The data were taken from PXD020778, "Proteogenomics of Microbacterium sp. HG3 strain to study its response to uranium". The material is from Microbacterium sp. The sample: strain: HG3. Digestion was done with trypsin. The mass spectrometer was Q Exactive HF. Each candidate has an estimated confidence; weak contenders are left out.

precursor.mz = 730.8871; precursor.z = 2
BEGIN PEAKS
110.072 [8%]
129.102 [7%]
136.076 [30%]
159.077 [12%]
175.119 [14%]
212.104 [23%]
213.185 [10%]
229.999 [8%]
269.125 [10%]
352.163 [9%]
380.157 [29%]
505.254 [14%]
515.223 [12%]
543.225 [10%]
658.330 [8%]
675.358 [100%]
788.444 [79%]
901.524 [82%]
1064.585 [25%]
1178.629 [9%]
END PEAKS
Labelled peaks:
- 175.119: y1 +R
- 505.254: y4 +GSW
- 675.358: y6 +GL
- 788.444: y7 +I
- 901.524: y8 +L
- 1064.585: y9 +Y
- 1178.629: y10 +N
- 658.330: y6-NH3
- 380.157: b5-NH3
- 543.225: b6-NH3
- 212.104: int(PN)
- 269.125: int(GPN)
- 136.076: imm. Y
Sequences that fit:
  AGGPNYLIGLGSWR [99%]
Monoisotopic mass: 1459.7572 Da
Mass error: +1.7 ppm
Intensity explained: 87%
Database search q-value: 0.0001
Precursor neutral mass: 1459.760 Da
Stretches of unproven order: A1-P4, G9-L10, G11-W13